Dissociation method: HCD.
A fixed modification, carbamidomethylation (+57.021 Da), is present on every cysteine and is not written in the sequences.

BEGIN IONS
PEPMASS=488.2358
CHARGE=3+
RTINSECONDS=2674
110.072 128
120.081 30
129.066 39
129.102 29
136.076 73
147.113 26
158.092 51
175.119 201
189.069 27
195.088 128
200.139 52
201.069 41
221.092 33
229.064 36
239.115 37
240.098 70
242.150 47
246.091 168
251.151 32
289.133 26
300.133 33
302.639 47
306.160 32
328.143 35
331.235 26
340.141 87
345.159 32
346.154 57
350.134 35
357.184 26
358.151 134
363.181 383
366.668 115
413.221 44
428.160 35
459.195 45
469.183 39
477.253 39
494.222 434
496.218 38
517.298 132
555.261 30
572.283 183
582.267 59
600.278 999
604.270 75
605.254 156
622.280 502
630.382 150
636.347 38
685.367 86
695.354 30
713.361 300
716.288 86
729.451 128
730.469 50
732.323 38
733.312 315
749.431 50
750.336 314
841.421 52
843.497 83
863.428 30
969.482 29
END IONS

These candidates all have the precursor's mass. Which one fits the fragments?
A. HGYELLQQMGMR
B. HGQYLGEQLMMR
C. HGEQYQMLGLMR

The answer is A.

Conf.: 99%
Ions assigned: {"immonium H": 110.072, "immonium Y": 136.076, "y1-NH3": 158.092, "y1": 175.119, "internal MG": 189.069, "b2": 195.088, "internal GY": 221.092, "internal LQ": 242.150, "y2-NH3": 289.133, "y2": 306.160, "b3-H2O": 340.141, "y3-NH3": 346.154, "internal GYE": 350.134, "b6²⁺": 357.184, "b3": 358.151, "y3": 363.181, "b4-H2O": 469.183, "y4": 494.222, "a5": 572.283, "b5-H2O": 582.267, "b5": 600.278, "y5-NH3": 605.254, "y5": 622.280, "a6": 685.367, "b6-H2O": 695.354, "b6": 713.361, "y6-NH3": 733.312, "y6": 750.336, "b7": 841.421, "y7": 863.428, "b8": 969.482}